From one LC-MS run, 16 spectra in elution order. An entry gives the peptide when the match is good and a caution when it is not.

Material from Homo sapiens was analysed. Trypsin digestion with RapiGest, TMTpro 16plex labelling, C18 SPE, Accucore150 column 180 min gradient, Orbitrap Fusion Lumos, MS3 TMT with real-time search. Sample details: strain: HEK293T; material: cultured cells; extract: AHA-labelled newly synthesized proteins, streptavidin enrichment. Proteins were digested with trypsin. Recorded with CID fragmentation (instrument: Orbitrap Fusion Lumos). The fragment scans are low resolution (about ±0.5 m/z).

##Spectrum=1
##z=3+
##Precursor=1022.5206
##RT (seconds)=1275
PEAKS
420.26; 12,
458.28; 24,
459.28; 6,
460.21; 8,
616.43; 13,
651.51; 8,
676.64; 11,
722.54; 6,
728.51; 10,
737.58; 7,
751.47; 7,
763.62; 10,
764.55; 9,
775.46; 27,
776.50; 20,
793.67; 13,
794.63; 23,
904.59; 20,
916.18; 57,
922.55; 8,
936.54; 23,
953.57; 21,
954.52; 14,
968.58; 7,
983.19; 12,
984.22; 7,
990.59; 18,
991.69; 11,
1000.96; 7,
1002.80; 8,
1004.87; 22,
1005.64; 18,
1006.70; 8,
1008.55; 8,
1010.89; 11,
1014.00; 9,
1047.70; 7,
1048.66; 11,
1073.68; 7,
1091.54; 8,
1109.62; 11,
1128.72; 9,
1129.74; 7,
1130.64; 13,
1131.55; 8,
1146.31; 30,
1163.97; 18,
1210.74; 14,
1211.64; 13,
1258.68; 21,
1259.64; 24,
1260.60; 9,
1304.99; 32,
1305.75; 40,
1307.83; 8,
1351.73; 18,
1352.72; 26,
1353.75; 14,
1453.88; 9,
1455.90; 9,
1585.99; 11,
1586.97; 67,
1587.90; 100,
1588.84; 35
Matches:
1. (tmtpro)-AGDNIPEEQPVASTPTTVSDGEN(deam)K(tmtpro) - speculative, 25%
2. (tmtpro)-AGDNIPEEQ(deam)PVASTPTTVSDGENK(tmtpro) - speculative, 15%
3. (tmtpro)-AGDN(deam)IPEEQPVASTPTTVSDGENK(tmtpro) - speculative, 5%
4. none of these - tentative, 55%
Localization is not certain.
Peaks accounted for for the leading candidate:
  1146.31 y19++
  775.46 b5
  1352.72 y10
  1259.64 y21++
  936.54 y6-H2O
  1258.68 b9
  904.59 y15++
  1353.75 y10 13C
  1130.64 b8
  763.62 b12++
  1453.88 y11
  1131.55 b8 13C
  968.58 y16++
  1047.70 b18-H2O++

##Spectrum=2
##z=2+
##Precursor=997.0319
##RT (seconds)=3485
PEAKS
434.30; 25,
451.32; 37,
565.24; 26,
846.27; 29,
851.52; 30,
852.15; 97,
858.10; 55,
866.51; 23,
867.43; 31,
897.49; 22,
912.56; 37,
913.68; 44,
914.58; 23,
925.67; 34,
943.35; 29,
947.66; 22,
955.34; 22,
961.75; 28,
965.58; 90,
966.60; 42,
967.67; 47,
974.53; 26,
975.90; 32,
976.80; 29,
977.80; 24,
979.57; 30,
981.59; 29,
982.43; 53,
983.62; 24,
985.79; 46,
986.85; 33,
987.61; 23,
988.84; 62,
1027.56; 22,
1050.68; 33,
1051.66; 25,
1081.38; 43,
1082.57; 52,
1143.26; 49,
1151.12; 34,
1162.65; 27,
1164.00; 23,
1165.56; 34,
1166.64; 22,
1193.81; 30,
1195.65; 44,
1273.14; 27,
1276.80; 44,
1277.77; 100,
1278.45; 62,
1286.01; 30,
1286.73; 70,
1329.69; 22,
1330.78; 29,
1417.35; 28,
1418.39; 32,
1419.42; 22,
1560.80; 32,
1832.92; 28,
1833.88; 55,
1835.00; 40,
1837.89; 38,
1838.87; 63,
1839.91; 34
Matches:
1. (tmtpro)-EMVSDVDLSFNK(tmtpro) picked at isotope +1 - tentative, 45%
2. none of these - tentative, 55%
Peaks accounted for:
  965.58 b6
  966.60 b6 13C
  912.56 y5
  451.32 y1
  1193.81 b8
  565.24 b2 or y2
  434.30 b1
  866.51 b5
  1027.56 y6
  947.66 b6-H2O

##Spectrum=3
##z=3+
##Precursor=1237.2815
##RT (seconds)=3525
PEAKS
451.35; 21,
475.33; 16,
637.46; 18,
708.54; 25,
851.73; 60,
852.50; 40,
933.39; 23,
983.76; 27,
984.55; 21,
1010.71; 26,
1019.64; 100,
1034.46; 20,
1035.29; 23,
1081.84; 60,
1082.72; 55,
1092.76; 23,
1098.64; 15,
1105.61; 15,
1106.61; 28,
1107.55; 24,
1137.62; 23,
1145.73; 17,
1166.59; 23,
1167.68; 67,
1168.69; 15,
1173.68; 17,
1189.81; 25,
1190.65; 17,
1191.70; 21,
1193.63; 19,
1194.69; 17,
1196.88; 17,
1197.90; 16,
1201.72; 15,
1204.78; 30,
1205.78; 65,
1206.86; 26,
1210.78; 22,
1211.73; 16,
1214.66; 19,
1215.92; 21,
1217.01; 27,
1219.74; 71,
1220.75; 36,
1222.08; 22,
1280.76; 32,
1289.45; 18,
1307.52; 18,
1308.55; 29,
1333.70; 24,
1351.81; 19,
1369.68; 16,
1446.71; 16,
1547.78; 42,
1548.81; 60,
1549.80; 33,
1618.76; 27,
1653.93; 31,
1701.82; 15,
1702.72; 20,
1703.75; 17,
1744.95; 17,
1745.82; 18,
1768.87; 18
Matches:
1. (tmtpro)-GIPGFGNTGNISGAPVTYPSAGAQGVNNTASGNNSR picked at isotope +1 - speculative, 35%
2. (tmtpro)-GIPGFGNTGN(deam)ISGAPVTYPSAGAQGVNNTASGNNSR - speculative, 20%
3. (tmtpro)-GIPGFGN(deam)TGNISGAPVTYPSAGAQGVNNTASGNNSR - speculative, 15%
4. none of these - speculative, 30%
Peaks accounted for for the leading candidate:
  1219.74 b10
  1081.84 y22++
  851.73 y18++
  1547.78 b14
  1220.75 b10 13C
  983.76 y20++
  933.39 y19++
  1191.70 a10
  1034.46 y10
  1145.73 y24++
  1446.71 y15
  475.33 b2
  1201.72 b10-H2O
  1105.61 b9
  1701.82 y18

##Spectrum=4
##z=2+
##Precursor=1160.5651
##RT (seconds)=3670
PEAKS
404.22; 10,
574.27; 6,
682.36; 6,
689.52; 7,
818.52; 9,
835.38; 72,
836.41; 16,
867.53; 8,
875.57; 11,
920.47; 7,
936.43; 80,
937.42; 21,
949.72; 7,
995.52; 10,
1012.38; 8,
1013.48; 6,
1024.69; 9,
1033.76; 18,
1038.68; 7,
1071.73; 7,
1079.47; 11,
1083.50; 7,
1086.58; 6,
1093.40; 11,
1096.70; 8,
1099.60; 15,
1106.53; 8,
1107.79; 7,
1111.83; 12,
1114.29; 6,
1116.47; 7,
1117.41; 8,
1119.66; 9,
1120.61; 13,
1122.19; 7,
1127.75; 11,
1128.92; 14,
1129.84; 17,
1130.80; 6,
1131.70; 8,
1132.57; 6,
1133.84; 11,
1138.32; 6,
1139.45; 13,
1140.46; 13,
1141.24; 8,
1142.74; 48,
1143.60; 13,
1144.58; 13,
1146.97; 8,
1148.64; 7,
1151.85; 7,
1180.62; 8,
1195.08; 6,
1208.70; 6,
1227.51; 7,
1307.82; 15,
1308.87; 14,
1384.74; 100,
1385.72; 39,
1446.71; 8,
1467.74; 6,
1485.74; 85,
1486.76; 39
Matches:
1. (tmtpro)-ATLVESSTSGFTPGGGGSSVSM - good, 90%
Error: -3.0 ppm
Matched intensity: 50%
Species: Homo sapiens
Peaks accounted for:
  1384.74 b11
  1485.74 b12
  936.43 y11
  835.38 y10
  1486.76 b12 13C
  1385.72 b11 13C
  937.42 y11 13C
  836.41 y10 13C
  818.52 b5
  1180.62 b9
  689.52 b4
  1227.51 y14
  1083.50 y12
  1467.74 b12-H2O

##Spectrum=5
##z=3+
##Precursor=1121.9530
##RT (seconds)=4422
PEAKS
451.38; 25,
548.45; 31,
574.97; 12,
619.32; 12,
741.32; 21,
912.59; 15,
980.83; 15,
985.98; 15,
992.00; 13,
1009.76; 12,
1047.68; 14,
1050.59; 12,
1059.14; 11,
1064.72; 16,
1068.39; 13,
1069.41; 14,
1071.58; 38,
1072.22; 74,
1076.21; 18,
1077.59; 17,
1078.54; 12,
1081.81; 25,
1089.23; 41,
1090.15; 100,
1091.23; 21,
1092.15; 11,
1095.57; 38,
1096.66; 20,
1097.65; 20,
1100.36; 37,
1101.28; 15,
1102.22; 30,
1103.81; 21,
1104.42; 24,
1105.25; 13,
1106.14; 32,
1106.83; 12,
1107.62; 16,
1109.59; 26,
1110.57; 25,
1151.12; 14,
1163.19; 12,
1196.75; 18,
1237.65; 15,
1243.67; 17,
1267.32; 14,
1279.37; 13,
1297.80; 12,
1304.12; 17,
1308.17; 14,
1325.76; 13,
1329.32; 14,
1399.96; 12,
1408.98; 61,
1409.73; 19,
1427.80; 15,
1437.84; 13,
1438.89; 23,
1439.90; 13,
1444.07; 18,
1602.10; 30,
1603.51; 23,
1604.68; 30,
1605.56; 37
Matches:
1. (tmtpro)-GSSAVSGGSTAAMITETIIETDK(tmtpro)PK(tmtpro) - good, 90%
Error: -1.6 ppm
Matched intensity: 25%
Species: Homo sapiens
Peaks accounted for:
  1408.98 b23++
  1095.57 b10
  548.45 y2
  451.38 y1
  1438.89 y7
  741.32 b14++
  1096.66 b10 13C
  1196.75 y5
  1077.59 b10-H2O
  980.83 y3
  1237.65 b12
  1439.90 y7 13C
  1325.76 y6
  1399.96 b23-H2O++
  1078.54 b10-H2O 13C
  619.32 b12++

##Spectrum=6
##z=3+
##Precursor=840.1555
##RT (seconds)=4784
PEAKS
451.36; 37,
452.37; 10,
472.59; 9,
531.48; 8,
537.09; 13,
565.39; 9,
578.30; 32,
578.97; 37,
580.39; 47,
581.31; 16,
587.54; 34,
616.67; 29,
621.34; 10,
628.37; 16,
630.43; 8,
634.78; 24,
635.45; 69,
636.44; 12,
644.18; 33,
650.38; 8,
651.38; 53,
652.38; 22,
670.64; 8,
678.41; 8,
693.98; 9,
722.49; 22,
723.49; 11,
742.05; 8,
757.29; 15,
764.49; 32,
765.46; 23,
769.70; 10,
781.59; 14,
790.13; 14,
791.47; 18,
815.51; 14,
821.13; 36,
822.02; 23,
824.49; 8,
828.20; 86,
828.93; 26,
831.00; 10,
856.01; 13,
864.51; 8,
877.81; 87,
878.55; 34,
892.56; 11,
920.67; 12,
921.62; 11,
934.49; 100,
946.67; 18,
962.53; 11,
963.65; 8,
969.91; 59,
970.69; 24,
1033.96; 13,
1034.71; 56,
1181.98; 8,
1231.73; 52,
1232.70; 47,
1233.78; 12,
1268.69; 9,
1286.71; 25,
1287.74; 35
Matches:
1. (tmtpro)-FLLHQ(deam)ETLPEQLLAEK(tmtpro) - tentative, 50%
2. (tmtpro)-FLLHQETLPEQ(deam)LLAEK(tmtpro) - speculative, 15%
3. (tmtpro)-FLLHQETLPEQLLAEK(tmtpro) picked at isotope +1 - speculative, 10%
4. none of these - speculative, 25%
Peaks accounted for for the leading candidate:
  934.49 b13++
  877.81 b12++ or y5
  635.45 b8-H2O++
  969.91 b14++
  1034.71 b15++
  651.38 y3
  1231.73 y8
  580.39 y2
  1232.70 y8 13C
  451.36 y1
  1287.74 b8
  644.18 b8++
  764.49 y4
  616.67 y8++
  652.38 y3 13C
  581.31 y2 13C
  815.51 b4
  565.39 b2
  650.38 a3
  678.41 b3

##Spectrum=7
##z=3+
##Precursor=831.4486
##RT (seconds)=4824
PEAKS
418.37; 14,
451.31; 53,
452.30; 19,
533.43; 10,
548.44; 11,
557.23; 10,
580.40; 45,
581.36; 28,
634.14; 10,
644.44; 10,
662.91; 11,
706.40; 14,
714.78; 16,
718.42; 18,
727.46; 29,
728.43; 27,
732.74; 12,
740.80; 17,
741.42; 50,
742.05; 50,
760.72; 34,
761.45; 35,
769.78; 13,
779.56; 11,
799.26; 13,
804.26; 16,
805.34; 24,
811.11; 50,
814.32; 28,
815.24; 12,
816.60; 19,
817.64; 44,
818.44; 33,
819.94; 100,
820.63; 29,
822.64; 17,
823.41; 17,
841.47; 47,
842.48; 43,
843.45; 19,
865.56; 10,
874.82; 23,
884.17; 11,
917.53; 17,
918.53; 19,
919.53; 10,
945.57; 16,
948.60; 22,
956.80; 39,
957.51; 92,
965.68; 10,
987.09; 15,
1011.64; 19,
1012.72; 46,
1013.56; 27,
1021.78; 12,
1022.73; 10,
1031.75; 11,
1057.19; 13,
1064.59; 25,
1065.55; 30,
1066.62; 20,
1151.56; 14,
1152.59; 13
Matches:
1. (tmtpro)-LEQ(deam)ELFSGGNTGINFEK(tmtpro) - tentative, 45%
2. (tmtpro)-LEQELFSGGNTGINFEK(tmtpro) picked at isotope +1 - speculative, 25%
3. (tmtpro)-LEQELFSGGN(deam)TGINFEK(tmtpro) - speculative, 15%
4. none of these - speculative, 15%
Peaks accounted for for the leading candidate:
  451.31 y1
  741.42 b11++
  841.47 y4
  1012.72 b16-H2O++
  580.40 y2
  817.64 b13-H2O++
  956.80 b15++
  1065.55 b6
  727.46 y3
  805.34 b4
  1066.62 b6 13C
  918.53 b5
  1011.64 y6
  452.30 y1 13C
  418.37 b1
  769.78 b12++
  1021.78 b16++
  919.53 b5 13C

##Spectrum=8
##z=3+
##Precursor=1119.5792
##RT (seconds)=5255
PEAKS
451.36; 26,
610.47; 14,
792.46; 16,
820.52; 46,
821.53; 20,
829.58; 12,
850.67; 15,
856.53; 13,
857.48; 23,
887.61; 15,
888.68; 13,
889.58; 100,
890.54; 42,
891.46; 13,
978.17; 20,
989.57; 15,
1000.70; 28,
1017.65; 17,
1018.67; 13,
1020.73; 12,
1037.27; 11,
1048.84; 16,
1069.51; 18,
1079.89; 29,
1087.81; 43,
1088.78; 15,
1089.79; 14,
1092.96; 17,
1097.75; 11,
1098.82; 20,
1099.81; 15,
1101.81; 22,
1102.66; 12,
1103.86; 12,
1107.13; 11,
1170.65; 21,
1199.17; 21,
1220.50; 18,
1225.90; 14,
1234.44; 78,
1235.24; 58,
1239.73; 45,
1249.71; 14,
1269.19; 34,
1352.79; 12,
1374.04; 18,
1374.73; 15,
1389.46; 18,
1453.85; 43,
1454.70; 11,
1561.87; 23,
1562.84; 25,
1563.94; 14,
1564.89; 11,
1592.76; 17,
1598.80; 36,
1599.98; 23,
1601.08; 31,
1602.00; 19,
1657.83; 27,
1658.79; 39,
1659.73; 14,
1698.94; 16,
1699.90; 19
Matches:
1. (tmtpro)-GFTPIPGTIEMLHPWN(deam)NEGAPPEDK(tmtpro) - speculative, 25%
2. (tmtpro)-GFTPIPGTIEMLHPWNN(deam)EGAPPEDK(tmtpro) - speculative, 15%
3. none of these - tentative, 60%
Localization is not certain.
Peaks accounted for for the leading candidate:
  889.58 y5
  1234.44 b20++
  820.52 b5
  1453.85 b24++
  890.54 y5 13C
  1658.79 y12
  1269.19 y20++
  451.36 y1
  1561.87 b12 or y11
  1170.65 b18++ or b9-H2O
  1199.17 b19++
  821.53 b5 13C
  1699.90 b13 13C
  1220.50 y19++
  1017.65 y7
  1698.94 b13
  792.46 y4
  610.47 b3
  1659.73 y12 13C
  1018.67 y7 13C
  1020.73 y15++

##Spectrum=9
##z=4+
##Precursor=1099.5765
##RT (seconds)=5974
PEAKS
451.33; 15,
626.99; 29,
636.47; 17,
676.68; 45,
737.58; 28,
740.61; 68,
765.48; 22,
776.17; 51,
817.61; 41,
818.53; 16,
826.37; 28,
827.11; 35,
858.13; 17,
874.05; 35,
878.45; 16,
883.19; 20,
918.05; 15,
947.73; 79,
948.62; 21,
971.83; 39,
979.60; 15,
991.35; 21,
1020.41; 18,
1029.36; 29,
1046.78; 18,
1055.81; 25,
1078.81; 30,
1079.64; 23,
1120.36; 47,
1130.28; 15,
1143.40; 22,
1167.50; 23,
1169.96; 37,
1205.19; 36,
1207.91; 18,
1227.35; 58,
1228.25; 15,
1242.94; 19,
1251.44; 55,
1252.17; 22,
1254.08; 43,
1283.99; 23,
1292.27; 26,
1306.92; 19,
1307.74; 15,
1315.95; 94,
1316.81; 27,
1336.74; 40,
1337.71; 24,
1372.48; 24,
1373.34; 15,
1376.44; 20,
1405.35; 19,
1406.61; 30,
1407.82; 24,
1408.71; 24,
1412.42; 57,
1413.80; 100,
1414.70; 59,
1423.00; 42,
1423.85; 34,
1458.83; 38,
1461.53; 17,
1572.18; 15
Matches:
1. (tmtpro)-K(tmtpro)EEQEVQATLESEEVDLN(deam)AGLHGNWTLENAK(tmtpro) - tentative, 60%
2. (tmtpro)-K(tmtpro)EEQEVQATLESEEVDLNAGLHGNWTLENAK(tmtpro) picked at isotope +1 - speculative, 15%
3. (tmtpro)-K(tmtpro)EEQEVQATLESEEVDLNAGLHGN(deam)WTLENAK(tmtpro) - speculative, 5%
4. none of these - speculative, 20%
Peaks accounted for for the leading candidate:
  1315.95 b30+++ or y21++
  947.73 b11++
  740.61 b7++
  1227.35 b16++
  1251.44 y20++
  776.17 b8++
  1120.36 b14++
  676.68 b6++
  1254.08 b28+++
  1423.00 y23++
  1336.74 y9
  971.83 y15++
  1458.83 y24++
  1169.96 b15++
  626.99 b5++
  1029.36 y16++
  826.37 b9++
  737.58 b1 or y10++
  1292.27 b29+++
  1055.81 b13++
  1337.71 y9 13C
  1283.99 b17++
  765.48 y4
  1143.40 y18++
  991.35 b12++
  883.19 b10++
  1405.35 b20++
  636.47 y3
  858.13 y13++
  878.45 y5
  979.60 y6
  451.33 y1
  1572.18 y26++

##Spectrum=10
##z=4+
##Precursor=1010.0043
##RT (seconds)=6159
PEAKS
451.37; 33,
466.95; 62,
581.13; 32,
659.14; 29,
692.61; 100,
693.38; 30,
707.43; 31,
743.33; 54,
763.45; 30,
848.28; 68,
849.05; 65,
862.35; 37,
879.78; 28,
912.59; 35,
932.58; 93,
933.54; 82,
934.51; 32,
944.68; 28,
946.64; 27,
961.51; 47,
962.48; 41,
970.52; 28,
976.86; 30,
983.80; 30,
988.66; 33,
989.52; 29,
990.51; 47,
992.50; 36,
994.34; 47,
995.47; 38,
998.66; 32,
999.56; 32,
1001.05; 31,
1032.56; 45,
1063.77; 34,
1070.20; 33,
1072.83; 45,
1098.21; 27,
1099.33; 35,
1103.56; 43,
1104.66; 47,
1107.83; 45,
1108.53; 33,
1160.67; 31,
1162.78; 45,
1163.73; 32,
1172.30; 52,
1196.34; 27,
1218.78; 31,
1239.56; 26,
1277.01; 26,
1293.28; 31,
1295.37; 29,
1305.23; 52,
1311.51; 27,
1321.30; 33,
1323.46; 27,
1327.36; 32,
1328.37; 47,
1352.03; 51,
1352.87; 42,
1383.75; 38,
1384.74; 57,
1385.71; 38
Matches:
1. (tmtpro)-GSYSYVAAGSSGN(deam)DYDLMAQPITPGPSIPGAPQPIPR - speculative, 30%
2. (tmtpro)-GSYSYVAAGSSGNDYDLMAQ(deam)PITPGPSIPGAPQPIPR - speculative, 30%
3. (tmtpro)-GSYSYVAAGSSGNDYDLMAQPITPGPSIPGAPQPIPR picked at isotope +1 - speculative, 20%
4. none of these - speculative, 20%
Peaks accounted for for the leading candidate:
  932.58 y9
  1172.30 b20++
  961.51 b6
  1032.56 b7
  1072.83 b18++
  1103.56 b8
  1383.75 y14
  862.35 b5
  707.43 y6
  1160.67 b9
  1323.46 y25++
  1277.01 b22++

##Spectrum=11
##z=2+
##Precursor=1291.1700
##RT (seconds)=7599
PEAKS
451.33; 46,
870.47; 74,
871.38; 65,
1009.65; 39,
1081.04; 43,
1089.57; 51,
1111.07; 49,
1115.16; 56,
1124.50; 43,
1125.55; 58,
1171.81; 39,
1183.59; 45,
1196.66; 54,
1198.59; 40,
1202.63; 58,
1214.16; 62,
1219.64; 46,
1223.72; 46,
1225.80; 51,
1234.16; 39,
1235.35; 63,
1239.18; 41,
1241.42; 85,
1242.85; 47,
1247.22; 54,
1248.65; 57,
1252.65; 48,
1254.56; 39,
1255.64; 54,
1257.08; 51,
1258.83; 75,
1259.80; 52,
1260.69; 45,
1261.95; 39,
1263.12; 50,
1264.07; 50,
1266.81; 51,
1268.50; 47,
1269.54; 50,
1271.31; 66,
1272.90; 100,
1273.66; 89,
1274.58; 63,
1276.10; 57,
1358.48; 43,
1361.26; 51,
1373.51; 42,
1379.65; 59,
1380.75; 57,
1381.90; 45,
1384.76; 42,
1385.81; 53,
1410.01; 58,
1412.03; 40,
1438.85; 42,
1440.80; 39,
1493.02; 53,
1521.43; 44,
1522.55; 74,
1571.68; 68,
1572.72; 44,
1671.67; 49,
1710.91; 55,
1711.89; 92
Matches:
1. (tmtpro)-EGTYDGSWALADVMSQLK(tmtpro) picked at isotope +2 - fair, 65%
2. (tmtpro)-EGTYDGSWALADVMSQ(deam)LK(tmtpro) picked at isotope +1 - speculative, 10%
3. none of these - speculative, 25%
A deamidated peptide is hard to tell from a heavier isotope of the unmodified one.
Peaks accounted for for the leading candidate:
  870.47 b5
  1379.65 y10
  1380.75 y10 13C
  451.33 y1
  1124.50 y7
  1384.76 b10
  1009.65 y6

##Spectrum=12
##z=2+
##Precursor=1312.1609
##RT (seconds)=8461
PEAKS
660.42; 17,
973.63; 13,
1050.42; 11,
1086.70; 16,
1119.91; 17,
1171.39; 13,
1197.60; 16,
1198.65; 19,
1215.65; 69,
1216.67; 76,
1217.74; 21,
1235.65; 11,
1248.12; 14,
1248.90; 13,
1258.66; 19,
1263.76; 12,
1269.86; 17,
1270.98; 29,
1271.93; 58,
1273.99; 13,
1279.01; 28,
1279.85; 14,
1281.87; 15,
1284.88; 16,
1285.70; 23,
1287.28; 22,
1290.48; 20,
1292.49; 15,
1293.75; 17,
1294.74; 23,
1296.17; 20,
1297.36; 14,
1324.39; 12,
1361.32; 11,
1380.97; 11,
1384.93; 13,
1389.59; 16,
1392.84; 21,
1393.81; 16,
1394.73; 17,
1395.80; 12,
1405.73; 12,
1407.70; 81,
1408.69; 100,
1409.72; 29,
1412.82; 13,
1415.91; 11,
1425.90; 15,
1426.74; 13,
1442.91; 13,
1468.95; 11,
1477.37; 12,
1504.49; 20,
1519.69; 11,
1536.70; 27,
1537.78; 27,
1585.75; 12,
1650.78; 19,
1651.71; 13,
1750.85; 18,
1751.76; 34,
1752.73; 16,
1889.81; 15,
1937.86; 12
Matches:
1. (tmtpro)-FFSWTLEPIFSSSEPTSEAR picked at isotope +1 - good, 90%
Matched intensity: 27%
Species: Homo sapiens
Peaks accounted for:
  1407.70 y13
  1215.65 b7
  1536.70 y14
  1537.78 y14 13C
  1294.74 b8-H2O
  1750.85 y16
  660.42 y6
  1197.60 y11 or b7-H2O
  1086.70 b6
  1389.59 y13-H2O
  1425.90 b9
  1426.74 b9 13C
  973.63 b5
  1050.42 y10
  1519.69 y14-NH3

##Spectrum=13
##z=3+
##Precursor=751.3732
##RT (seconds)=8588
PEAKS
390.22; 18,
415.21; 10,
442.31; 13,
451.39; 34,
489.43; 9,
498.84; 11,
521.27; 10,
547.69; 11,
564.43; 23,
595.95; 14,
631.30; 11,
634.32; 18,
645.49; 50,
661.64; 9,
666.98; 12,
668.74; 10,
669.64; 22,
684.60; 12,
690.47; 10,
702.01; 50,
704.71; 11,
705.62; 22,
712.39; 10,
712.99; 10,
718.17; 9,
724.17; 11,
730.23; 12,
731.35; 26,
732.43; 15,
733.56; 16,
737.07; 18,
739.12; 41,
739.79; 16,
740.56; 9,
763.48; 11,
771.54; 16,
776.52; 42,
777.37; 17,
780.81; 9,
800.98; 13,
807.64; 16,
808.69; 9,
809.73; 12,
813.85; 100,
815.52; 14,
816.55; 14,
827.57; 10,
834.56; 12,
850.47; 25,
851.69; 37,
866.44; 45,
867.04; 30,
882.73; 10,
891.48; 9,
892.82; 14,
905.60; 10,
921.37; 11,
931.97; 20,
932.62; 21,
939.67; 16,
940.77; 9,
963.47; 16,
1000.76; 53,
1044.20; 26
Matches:
1. (tmtpro)-AIGTEPDSDVLSEIMHSF - firm, 99%
Error: -1.1 ppm
Matched intensity: 39%
Species: Homo sapiens
Peaks accounted for:
  1000.76 b16++
  645.49 b10++
  702.01 b11++
  866.44 b14++
  776.52 b5
  739.12 y13++
  1044.20 b17++
  850.47 y7
  931.97 b15++
  634.32 y5
  390.22 y3
  777.37 b5 13C
  963.47 y8
  595.95 b9++
  763.48 y6
  521.27 y4
  882.73 y16++
  690.47 y12++
  489.43 b2

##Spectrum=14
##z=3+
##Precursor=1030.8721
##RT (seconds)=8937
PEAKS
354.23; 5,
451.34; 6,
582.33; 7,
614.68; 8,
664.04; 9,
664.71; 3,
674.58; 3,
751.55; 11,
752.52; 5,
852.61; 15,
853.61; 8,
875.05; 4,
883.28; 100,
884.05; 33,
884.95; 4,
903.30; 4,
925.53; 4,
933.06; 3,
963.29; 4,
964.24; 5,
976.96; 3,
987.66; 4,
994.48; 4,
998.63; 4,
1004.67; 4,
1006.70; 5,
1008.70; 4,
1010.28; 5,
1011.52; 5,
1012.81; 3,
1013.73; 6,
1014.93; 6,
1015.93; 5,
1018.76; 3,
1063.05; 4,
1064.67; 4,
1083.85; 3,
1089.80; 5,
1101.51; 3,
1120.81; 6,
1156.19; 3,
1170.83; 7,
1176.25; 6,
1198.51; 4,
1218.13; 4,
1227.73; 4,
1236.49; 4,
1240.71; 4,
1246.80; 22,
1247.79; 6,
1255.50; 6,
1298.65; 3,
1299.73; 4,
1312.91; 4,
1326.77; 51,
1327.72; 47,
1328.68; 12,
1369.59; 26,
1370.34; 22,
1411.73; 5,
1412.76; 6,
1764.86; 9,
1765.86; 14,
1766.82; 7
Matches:
1. (tmtpro)-YLAVTPDYVPPLGNFDVETLDITPH - good, 90%
Error: +0.7 ppm
Matched intensity: 54%
Species: Homo sapiens
Peaks accounted for:
  883.28 y16++
  1326.77 b9
  1327.72 b9 13C
  1369.59 b22++
  852.61 b5
  751.55 b4
  664.04 b9++
  1764.86 y16
  614.68 b8++
  853.61 b5 13C
  582.33 y5
  1170.83 y21++
  752.52 b4 13C
  354.23 y3
  1312.91 b21++
  1227.73 b8
  1064.67 b7
  925.53 y8
  1083.85 b17++

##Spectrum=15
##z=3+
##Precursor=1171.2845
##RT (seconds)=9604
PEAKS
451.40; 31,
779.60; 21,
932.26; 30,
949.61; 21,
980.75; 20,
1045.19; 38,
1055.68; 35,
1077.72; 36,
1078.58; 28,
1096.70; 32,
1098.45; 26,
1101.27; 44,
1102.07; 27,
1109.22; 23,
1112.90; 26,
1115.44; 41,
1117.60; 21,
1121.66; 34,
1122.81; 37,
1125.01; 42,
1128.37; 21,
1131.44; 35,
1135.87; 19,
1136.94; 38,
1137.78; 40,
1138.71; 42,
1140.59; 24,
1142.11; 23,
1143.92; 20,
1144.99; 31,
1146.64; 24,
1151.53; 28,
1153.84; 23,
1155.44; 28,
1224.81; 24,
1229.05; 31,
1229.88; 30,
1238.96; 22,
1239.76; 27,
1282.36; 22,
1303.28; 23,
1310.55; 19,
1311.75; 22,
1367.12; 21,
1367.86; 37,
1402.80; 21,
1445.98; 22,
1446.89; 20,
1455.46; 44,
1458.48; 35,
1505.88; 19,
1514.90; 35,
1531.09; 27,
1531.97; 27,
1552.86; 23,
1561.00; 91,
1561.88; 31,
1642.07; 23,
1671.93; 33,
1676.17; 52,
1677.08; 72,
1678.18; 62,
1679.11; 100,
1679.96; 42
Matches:
1. (tmtpro)-SPLMSEFQSQISSNPELAAIFESIQK(tmtpro) plus a sodium ion in place of a proton (+21.982 Da), site not determined - good, 90%
Species: Homo sapiens
Peaks accounted for:
  1561.00 y25++
  1101.27 y17++
  1045.19 b16++
  1136.94 b18++
  1458.48 b24-H2O++
  1055.68 y6
  1671.93 y12
  1096.70 b7
  451.40 y1
  1144.99 y18++
  1229.05 b20++
  1239.76 y8
  1224.81 b8
  1552.86 b11
  1282.36 y20++
  1311.75 b9
  1367.12 b22++
  949.61 b6
  1128.37 b18-H2O++
  779.60 y4
  980.75 y15++
  1135.87 y18-H2O++

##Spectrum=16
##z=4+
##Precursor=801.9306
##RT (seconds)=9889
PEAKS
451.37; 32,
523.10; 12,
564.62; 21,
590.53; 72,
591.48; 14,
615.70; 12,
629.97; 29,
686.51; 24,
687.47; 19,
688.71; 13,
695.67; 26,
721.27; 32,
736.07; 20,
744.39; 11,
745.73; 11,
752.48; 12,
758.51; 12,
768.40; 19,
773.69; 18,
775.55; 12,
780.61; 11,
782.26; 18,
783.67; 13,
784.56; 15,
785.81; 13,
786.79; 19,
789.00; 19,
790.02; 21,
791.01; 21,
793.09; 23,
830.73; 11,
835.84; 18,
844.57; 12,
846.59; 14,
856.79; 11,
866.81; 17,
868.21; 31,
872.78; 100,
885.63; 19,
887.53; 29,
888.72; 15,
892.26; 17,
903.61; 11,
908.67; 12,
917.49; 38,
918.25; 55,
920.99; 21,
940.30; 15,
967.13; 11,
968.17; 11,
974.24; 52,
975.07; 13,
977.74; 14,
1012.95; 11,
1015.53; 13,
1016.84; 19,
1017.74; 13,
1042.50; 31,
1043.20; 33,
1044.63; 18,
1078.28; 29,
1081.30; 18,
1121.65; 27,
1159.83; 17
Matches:
1. (tmtpro)-LGDPAEYAHLVQAIIENPFLNGEVIR and a sodium ion in place of a proton (+21.982 Da), position not fixed by the fragments - tentative, 40%
2. none of these - tentative, 60%
Peaks accounted for:
  872.78 y23+++
  590.53 b3
  974.24 y17++
  917.49 y16++
  868.21 y15++
  1042.50 y18++
  887.53 b6
  1078.28 y19++
  629.97 b9++
  1121.65 b8
  686.51 b10++
  736.07 b11++
  687.47 y6 or b4
  768.40 y13++
  1044.63 y9
  1081.30 b17++
  1159.83 y20++
  892.26 b14++
  888.72 b6 13C
  591.48 b3 13C
  758.51 b5